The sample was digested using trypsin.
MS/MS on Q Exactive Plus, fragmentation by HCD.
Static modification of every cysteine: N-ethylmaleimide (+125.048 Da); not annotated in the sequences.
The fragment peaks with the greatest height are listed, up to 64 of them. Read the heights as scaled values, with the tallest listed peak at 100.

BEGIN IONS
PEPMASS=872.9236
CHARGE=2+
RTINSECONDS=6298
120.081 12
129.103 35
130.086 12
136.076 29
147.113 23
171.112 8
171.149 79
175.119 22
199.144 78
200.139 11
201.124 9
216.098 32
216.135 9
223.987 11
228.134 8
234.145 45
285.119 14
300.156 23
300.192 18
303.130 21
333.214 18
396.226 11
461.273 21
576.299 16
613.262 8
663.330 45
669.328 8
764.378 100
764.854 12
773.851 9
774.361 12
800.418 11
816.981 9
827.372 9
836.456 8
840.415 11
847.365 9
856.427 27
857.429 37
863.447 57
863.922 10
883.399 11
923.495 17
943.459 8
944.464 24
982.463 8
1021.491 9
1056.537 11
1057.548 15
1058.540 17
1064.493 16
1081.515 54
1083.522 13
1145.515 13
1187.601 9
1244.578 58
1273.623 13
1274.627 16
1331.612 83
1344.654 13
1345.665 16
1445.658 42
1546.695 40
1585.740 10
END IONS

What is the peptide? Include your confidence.
VVTNSYW[Dioxidation]VTSDQVSK (confidence 0.90)

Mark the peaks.
129.103 y1-H2O
130.086 y1-NH3
136.076 imm(Y)
147.113 y1
171.149 a2
199.144 b2
200.139 internal QV-CO
201.124 internal VT
216.098 internal TN
216.135 y2-H2O
228.134 internal QV
234.145 y2
285.119 internal TNS-H2O
300.192 b3
303.130 internal TNS
333.214 y3
396.226 b4-H2O
461.273 y4
576.299 y5
663.330 y6
764.378 y7
764.854 y13-H2O^2
773.851 y13^2
863.447 y8
863.922 precursor-H2O^2
1081.515 y9
1244.578 y10
1331.612 y11
1445.658 y12
1546.695 y13

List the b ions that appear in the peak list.
b2 and b3.

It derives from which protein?
Ribosome quality control complex subunit NEMF homolog (Clbn, Q9VBX1), residues 607 to 621; it is shared, with other genes numbering 1.